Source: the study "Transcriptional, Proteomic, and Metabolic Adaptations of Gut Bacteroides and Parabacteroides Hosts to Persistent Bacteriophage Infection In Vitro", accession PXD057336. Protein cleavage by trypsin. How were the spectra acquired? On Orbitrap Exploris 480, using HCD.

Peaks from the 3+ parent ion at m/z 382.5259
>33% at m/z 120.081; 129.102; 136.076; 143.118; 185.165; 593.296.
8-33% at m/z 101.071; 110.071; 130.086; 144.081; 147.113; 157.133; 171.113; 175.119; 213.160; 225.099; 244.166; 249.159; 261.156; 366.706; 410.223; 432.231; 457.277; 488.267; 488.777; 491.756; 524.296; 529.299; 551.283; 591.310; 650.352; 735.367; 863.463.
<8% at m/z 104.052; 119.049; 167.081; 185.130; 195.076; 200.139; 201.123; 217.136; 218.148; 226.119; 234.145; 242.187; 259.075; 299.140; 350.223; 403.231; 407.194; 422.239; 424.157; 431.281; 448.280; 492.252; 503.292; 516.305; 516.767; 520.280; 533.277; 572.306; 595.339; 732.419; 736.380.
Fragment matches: 110.071 [imm H], 120.081 [imm F], 129.102 [y(1)-18], 130.086 [y(1)-17], 136.076 [imm Y], 147.113 [y(1)], 234.145 [y(2)], 299.140 [a(2)], 366.706 [y(6)^2], 410.223 [y(7)^2], 448.280 [y(4)], 491.756 [y(8)^2], 595.339 [y(5)]
Peptide call: YYSHFTISK
Match confidence: 0.95
PTMs: none
Formula: C55H76N12O15
Calculated mass: 1144.5553 Da
Precursor mass error: +0.5 ppm
Share of listed intensity explained: 34%
Bond coverage: 7 of 8
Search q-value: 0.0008
Likely interfering peptide: VALKYDPVNK (3+, m/z 382.89): 171.113 [b(2)], 261.156 [y(2)], 457.277 [y(4)], 572.306 [y(5)], 735.367 [y(6)], 863.463 [y(7)]